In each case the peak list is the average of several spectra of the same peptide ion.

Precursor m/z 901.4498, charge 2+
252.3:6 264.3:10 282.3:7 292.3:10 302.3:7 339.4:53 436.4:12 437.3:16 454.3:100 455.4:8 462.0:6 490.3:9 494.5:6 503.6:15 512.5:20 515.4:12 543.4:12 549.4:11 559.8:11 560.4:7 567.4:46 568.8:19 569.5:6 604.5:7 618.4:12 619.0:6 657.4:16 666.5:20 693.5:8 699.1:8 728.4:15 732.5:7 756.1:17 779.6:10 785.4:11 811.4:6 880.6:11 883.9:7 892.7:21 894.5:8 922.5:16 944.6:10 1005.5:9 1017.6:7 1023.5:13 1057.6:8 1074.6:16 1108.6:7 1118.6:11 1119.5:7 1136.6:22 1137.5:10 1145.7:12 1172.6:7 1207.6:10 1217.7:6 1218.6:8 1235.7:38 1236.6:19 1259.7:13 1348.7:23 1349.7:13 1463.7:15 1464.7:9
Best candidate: YQGGHNAGHTL[+6.0201]VIN[+0.9840]GEK - 99%
Theoretical neutral mass: 1800.8850 Da
Intensity explained: 30%
Backbone bonds with an ion: 8 of 16
Stretches of unproven order: Y1-Q2, L11-K17
Identified fragments:
779.6 y7
880.6 y8
1017.6 y9
1074.6 y10
1145.7 y11
1259.7 y12
699.1 y13^2
756.1 y15^2
292.3 b2
657.4 b6
728.4 b7
785.4 b8
922.5 b9
1023.5 b10
512.5 b10^2
1057.6 y10-NH3
1005.5 b10-H2O
264.3 a2
515.4 a5
894.5 a9
543.4 b5 or y5-H2O
892.7 precursor-H2O^2

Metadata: The analysed material came from Escherichia coli. Method used for fragmentation: HCD. Fragment tolerance: 0.5 m/z.